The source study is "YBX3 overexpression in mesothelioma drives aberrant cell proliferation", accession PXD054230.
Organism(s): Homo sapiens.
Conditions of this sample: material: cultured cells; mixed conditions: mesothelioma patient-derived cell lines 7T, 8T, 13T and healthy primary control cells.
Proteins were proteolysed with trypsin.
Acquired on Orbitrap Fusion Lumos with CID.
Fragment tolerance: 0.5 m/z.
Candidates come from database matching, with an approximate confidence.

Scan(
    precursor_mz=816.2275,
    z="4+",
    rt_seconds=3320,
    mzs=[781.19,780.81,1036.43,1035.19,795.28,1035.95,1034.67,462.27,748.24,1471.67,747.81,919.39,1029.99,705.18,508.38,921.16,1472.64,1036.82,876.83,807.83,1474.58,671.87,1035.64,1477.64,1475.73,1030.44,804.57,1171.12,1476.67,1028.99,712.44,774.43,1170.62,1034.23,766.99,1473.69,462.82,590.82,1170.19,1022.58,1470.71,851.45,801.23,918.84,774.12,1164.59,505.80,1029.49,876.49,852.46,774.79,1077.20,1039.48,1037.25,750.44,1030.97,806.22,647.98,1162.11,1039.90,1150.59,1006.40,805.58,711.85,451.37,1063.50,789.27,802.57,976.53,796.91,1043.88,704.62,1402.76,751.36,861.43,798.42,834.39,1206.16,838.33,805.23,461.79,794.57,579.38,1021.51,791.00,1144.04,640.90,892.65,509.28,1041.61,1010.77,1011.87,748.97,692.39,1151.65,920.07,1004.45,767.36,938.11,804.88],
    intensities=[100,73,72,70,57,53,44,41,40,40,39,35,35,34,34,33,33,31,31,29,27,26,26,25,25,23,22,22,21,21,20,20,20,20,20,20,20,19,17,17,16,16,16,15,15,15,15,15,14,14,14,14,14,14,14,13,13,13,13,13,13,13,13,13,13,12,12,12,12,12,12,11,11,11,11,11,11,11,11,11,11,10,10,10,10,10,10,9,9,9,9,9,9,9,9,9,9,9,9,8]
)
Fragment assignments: 451.37 -> y1, 508.38 -> y2, 750.44 -> y4, 851.45 -> y5, 1021.51 -> y7, 1150.59 -> y8, 1041.61 -> y14++, 1077.20 -> y15++, 1170.19 -> y17++, 462.27 -> b3++, 505.80 -> b4++, 590.82 -> b6++, 647.98 -> b7++, 791.00 -> b10++, 705.18 -> b12+++, 747.81 -> b13+++, 1206.16 -> b15++, 509.28 -> y2 13C, 1151.65 -> y8 13C
Candidate sequences:
* (tmtpro)-K(tmtpro)ADSVANQGTK(tmtpro)VEGITNQGK(tmtpro)	very strong
Calculated mass: 3260.8835 Da
Mass error: -0.8 ppm
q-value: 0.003
Protein match: Ribosome-binding protein 1 (RRBP1, Q9P2E9)
Protein positions: 549-568
Protein's organism: Homo sapiens
Observed mass: 3260.881 Da
Order not fixed by the main ion series: K1-D3, Q8-T10, K11-V12, G14-I15, N17-Q18